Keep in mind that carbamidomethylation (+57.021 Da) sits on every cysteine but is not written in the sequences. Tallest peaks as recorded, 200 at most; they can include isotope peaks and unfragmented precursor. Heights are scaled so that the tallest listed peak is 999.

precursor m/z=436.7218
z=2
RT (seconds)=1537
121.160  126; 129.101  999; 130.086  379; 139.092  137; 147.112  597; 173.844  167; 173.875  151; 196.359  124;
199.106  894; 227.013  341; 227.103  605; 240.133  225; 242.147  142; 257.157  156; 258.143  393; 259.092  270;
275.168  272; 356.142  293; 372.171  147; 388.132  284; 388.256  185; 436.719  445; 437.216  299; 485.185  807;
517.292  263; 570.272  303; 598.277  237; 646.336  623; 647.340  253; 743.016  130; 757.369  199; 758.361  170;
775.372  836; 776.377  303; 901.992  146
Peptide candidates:
* PEEELQK, confident
Formula: C37H61N9O15
Calculated monoisotopic mass: 871.4287 Da
Mass error: +0.4 ppm
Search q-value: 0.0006
Protein match: Treacle protein (TCOF1, Q13428)
Residues: 1417-1423
Protein's organism: Homo sapiens
Order not shown by the fragments: none
Ion assignments: 129.101: y1-H2O | 130.086: y1-NH3 | 147.112: y1 | 199.106: a2 | 227.103: b2 | 242.147: internal LQ | 257.157: y2-H2O | 258.143: y2-NH3 | 259.092: internal EE | 275.168: y2 | 356.142: b3 | 372.171: internal EEL | 388.132: internal EEE | 388.256: y3 | 436.719: precursor^2 | 485.185: b4 | 517.292: y4 | 570.272: a5 | 598.277: b5 | 646.336: y5 | 647.340: y5 isotope | 757.369: y6-H2O | 758.361: y6-NH3 | 775.372: y6 | 776.377: y6 isotope

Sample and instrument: Species sampled: Homo sapiens. Enzymatic digestion was performed using trypsin. Instrument: Orbitrap Exploris 480; fragmentation: HCD.